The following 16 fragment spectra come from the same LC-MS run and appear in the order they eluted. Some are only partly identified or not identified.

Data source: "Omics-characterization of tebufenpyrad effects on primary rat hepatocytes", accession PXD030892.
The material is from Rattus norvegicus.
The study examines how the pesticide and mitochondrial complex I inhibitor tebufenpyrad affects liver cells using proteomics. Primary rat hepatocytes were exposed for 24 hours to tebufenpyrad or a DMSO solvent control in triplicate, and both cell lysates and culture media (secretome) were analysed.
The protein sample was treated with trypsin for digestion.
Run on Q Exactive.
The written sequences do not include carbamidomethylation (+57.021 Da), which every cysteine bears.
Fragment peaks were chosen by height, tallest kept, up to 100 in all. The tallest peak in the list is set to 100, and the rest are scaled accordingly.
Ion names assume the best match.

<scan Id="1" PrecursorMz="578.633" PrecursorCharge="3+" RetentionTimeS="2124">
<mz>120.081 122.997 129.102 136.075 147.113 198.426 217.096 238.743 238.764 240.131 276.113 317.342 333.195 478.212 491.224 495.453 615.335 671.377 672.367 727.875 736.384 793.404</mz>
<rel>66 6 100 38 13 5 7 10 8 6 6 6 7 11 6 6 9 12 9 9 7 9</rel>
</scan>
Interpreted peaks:
mz,ion
120.081,imm(F)
615.335,y11++
671.377,y6+
727.875,y13-NH3++
736.384,y13++
793.404,y14++
Likeliest peptide: FNQNMEGLKGQLTPR with an M+1 precursor
Confidence in the match: probable, 90%

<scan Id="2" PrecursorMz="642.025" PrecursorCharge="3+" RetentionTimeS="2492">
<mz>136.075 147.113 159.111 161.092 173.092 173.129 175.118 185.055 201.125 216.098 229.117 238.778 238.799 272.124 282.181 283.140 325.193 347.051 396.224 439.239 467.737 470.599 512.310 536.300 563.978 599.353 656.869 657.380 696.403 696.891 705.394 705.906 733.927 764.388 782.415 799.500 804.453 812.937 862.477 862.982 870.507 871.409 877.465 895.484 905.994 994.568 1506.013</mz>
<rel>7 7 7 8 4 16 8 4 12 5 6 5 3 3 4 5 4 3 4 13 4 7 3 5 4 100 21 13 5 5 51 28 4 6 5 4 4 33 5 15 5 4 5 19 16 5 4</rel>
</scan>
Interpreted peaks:
mz,ion
173.129,a2+
175.118,y1+
201.125,b2+
216.098,internal-NT
282.181,b3-H2O+
396.224,b4-H2O+
599.353,y10++
656.869,y11++
696.891,y12-NH3++
705.394,y12++
799.500,y7+
812.937,y14++
862.477,y15++
905.994,y16++
Likeliest peptide: LSVNTPN(deam)NRQPLTITVR
Confidence in the match: probable, 95%

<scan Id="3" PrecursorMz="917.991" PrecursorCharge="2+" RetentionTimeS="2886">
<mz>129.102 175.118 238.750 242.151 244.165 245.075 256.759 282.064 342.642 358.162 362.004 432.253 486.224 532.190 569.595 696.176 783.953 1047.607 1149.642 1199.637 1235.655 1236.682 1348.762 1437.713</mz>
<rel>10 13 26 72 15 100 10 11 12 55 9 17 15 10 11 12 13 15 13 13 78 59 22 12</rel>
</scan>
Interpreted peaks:
mz,ion
175.118,y1+
242.151,internal-IQ
245.075,b2+
358.162,b3+
432.253,y3+
486.224,b4+
1047.607,y9+
1235.655,y11+
1348.762,y12+
Likeliest peptide: DEIQISTGNALFIEKR with an M+1 precursor
Confidence in the match: probable, 90%

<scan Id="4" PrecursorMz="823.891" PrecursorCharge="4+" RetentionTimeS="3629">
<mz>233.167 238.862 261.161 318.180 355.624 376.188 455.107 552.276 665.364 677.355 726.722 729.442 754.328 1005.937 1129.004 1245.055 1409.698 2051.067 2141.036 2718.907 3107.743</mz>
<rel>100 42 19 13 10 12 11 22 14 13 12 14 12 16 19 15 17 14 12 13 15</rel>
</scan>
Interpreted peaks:
mz,ion
233.167,a2+
261.161,b2+
318.180,y3+
376.188,b3+
552.276,y5+
665.364,y6+
1129.004,b18++
1409.698,y12+
Likeliest peptide: FLDPFEIDDHQQVHCPYDQLQIYANGK with an M+2 precursor
Confidence in the match: probable, 90%

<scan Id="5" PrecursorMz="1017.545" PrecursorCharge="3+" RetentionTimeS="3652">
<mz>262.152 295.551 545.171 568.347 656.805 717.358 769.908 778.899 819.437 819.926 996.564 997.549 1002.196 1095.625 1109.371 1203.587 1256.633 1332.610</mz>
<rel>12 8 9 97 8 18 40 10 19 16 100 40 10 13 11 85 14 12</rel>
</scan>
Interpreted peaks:
mz,ion
568.347,y5+
769.908,b16-H2O++
778.899,b16++
819.437,b17-H2O++
819.926,b17-NH3++
996.564,y9+
997.549,y20++
1095.625,y10+
1256.633,b12+
Likeliest peptide: AVLTLDERGTEAAGATVVEAVPMSLPPQVK with an M+1 precursor
Confidence in the match: uncertain, 60%

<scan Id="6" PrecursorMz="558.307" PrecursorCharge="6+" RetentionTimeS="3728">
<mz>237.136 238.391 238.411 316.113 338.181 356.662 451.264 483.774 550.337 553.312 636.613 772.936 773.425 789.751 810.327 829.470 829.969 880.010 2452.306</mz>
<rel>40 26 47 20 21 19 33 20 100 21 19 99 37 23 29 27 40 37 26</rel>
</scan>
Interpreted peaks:
mz,ion
237.136,b2+
338.181,b3+
451.264,b4+
550.337,b5+
553.312,y14+++
772.936,y13++
789.751,y20+++
829.470,y14++
829.969,y14++ isotope
880.010,y15++
Likeliest peptide: VHTIVISVQHNEDITLEAMREALKEQVIK with an M+1 precursor
Confidence in the match: probable, 85%

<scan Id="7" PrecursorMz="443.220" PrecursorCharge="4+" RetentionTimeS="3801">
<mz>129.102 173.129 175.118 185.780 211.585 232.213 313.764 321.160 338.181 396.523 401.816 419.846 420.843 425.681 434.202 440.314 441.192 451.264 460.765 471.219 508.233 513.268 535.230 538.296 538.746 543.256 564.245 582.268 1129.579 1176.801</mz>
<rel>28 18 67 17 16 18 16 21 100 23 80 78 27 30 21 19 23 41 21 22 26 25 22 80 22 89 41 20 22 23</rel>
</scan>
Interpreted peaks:
mz,ion
175.118,y1+
338.181,y2+
425.681,b8-NH3++
434.202,b8++
451.264,y3+
513.268,b5-NH3+
538.296,y4+
564.245,y9++
Likeliest peptide: KISSNLADFAFSLYR, carrying a calcium ion in place of two protons (+37.947 Da) at an undetermined site
Confidence in the match: probable, 90%

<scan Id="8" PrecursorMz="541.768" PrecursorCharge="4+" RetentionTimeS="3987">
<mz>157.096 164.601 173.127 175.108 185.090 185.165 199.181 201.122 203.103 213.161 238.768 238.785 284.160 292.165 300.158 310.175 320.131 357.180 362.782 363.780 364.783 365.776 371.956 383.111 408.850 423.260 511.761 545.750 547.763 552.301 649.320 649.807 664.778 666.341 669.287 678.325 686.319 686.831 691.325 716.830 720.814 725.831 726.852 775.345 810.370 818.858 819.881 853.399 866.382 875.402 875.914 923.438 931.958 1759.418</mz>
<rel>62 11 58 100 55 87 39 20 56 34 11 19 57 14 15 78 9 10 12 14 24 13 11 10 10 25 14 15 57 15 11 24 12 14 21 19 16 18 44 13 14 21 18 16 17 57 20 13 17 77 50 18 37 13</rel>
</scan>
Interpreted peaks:
mz,ion
173.127,internal-TV-CO
175.108,a2+
185.090,b2-H2O+
185.165,internal-VL-CO
201.122,internal-TV
203.103,b2+
213.161,internal-VL
284.160,b3-H2O+
292.165,y2-H2O+
310.175,y2+
423.260,y3+
552.301,y4+
649.320,y5-NH3+
666.341,y5+
669.287,y11++
716.830,y12-H2O++
725.831,y12++
818.858,y14++
875.402,y15++
923.438,y16-NH3++
Likeliest peptide: TTVLLADINDFGTVNEIYK, carrying a calcium ion in place of two protons (+37.947 Da) at an undetermined site
Confidence in the match: probable, 90%

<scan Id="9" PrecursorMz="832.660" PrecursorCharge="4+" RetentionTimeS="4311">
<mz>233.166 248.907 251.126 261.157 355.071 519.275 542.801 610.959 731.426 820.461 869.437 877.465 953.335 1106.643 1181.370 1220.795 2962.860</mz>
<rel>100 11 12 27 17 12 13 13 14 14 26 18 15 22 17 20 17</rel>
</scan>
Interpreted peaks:
mz,ion
233.166,a2+
261.157,b2+
519.275,y4+
731.426,y6+
1106.643,y9+
Likeliest peptide: FIN(deam)DYGTHYITSGTMGGIYEYVLVLDKEK
Confidence in the match: uncertain, 45%
Next best: FINDYGTHYITSGTMGGIYEYVLVLDKEK with an M+1 precursor - outside chance, 10%

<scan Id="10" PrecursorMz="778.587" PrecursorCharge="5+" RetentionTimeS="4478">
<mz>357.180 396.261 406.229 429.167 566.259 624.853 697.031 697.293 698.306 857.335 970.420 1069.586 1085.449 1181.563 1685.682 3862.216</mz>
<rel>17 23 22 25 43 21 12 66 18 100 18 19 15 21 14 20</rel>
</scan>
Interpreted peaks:
mz,ion
406.229,y4+
429.167,y7++
566.259,y5+
624.853,b11++
697.293,y6+
857.335,y7+
970.420,y8+
1085.449,y9+
Likeliest peptide: HKDIILVVDNTFMSAYFQ(deam)RPLALGADICMCSATK with an M+2 precursor
Confidence in the match: outside chance, 30%
Next best: HKDIILVVDNTFMSAYFQRPLALGADICMCSATK with an M+3 precursor - outside chance, 25%; HKDIILVVDN(deam)TFMSAYFQRPLALGADICMCSATK with an M+2 precursor - outside chance, 5%

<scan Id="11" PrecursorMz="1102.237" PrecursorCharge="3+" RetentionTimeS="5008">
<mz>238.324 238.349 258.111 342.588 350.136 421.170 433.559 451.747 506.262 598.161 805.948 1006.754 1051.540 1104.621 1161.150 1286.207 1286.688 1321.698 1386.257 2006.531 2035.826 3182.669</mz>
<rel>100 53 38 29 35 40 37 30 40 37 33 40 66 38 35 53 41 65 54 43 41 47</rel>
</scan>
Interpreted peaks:
mz,ion
258.111,b3+
350.136,internal-GEY
421.170,b4+
506.262,y4+
1161.150,y21++
1286.207,y23++
1321.698,y24++
Likeliest peptide: AGEYLEASYLNLQRPYTVAIAGYALALMN(deam)K
Confidence in the match: uncertain, 55%

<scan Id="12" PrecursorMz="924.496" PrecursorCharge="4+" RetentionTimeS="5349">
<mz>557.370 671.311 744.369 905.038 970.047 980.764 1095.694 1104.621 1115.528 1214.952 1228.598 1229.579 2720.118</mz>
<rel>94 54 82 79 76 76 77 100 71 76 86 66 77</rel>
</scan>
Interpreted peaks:
mz,ion
557.370,y5+
905.038,y17++
1095.694,y11+
1104.621,y21++
1115.528,b11+
1228.598,b12+
Likeliest peptide: AAPGDRTMLDSLWAAAQELQAWKSPGASLLPVLTK with an M+2 precursor
Confidence in the match: uncertain, 60%

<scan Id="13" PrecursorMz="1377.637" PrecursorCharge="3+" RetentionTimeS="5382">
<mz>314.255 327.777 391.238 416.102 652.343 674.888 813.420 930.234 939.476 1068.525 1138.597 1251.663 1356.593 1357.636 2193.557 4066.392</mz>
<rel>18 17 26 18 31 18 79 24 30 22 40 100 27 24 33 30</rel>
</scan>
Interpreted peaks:
mz,ion
391.238,y3+
652.343,y5+
813.420,b7+
939.476,y7+
1068.525,y8+
1138.597,b10+
1251.663,b11+
1356.593,y10+
Likeliest peptide: SSLLQHFPDILPLEYGGN(deam)ESSMEDICQEWTNFIMK with an M+1 precursor
Confidence in the match: outside chance, 35%
Next best: SSLLQHFPDILPLEYGGNESSMEDICQEWTNFIMK with an M+2 precursor - outside chance, 20%

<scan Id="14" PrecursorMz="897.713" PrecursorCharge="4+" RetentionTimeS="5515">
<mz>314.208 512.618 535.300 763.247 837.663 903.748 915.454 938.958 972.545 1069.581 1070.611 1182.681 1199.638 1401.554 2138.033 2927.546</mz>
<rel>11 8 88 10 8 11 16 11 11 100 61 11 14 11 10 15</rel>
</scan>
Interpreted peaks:
mz,ion
314.208,internal-SLL
535.300,y10++
915.454,b8+
972.545,y9+
1182.681,y11+
Likeliest peptide: EHTFSSLLCASDAELSETLSLLLPPTVVKDSAR with an M+1 precursor
Confidence in the match: uncertain, 60%

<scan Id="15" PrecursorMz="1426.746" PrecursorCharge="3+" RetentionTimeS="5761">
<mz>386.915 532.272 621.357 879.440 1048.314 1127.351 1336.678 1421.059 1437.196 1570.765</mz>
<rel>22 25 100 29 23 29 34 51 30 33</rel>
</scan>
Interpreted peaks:
mz,ion
621.357,y5+
879.440,y7+
1570.765,b29-NH3++
Likeliest peptide: AGEYLEASYLNLQRPYTVAIAGYALALMNKLEEPYLTK with an M+1 precursor
Confidence in the match: uncertain, 50%

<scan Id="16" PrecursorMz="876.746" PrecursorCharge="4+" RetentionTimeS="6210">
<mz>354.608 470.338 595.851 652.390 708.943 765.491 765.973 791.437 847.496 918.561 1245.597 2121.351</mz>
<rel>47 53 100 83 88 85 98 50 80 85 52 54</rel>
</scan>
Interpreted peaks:
mz,ion
470.338,y4+
595.851,b10++
652.390,b11++
708.943,b12++
918.561,y8+
Likeliest peptide: LTRVDIHLLELLLYVEEFDASLLTSFPLLK with an M+3 precursor
Confidence in the match: uncertain, 60%